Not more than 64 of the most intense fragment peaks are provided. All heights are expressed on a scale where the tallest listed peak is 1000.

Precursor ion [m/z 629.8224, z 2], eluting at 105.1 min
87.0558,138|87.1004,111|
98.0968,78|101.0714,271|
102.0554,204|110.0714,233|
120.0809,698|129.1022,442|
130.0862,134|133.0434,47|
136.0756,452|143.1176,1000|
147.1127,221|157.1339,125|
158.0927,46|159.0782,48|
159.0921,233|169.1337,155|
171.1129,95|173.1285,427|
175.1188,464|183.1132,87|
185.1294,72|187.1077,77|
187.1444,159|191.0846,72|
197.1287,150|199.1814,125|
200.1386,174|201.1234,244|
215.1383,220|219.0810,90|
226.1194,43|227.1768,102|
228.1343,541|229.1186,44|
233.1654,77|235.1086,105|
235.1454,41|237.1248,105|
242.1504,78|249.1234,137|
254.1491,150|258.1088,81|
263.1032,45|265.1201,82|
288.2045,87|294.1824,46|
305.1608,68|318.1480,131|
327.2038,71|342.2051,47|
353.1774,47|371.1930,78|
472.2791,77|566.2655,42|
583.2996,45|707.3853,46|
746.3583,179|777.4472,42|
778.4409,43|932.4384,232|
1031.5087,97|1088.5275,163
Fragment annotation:
  175.1188 y1+ +R
  583.2996 y4+ +NFF
  746.3583 y5+ +Y
  932.4384 y6+ +W
  1031.5087 y7+ +V
  1088.5275 y8+ +G
  171.1129 b1+ +[Carbamidomethyl]-L
  228.1343 b2+ +G
  327.2038 b3+ +V
  158.0927 y1-NH3+
  305.1608 y2-NH3+
  566.2655 y4-NH3+
  143.1176 a1+
  200.1386 a2+
  87.0558 Imm-N
  120.0809 Imm-F
  136.0756 Imm-Y
  159.0921 Imm-W
Interpretation: [Carbamidomethyl]-LGVWYNFFR
Posterior probability: 0.85
Alternatives: something else - 0.15
Modified residues: carbamidomethylation on the N-terminus
Formula: C63H83N15O13
Calculated mass: 1257.6295 Da
Explained intensity: 46%
Bond coverage: 6 of 8
Organism: Homo sapiens
Stretches of unproven order: N6-F8

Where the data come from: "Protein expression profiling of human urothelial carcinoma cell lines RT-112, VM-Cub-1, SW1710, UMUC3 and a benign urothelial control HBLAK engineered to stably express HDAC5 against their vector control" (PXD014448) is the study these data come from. Material from Homo sapiens was analysed. Experimental condition: strain: RT-112; material: cultured cells; genotype: HDAC5 overexpression (lentiviral); health: urothelial carcinoma; medium: DMEM GlutaMAX with 10% fetal calf serum. The peptides come from proteins digested with trypsin. The instrument was Q Exactive, and the fragmentation method was HCD.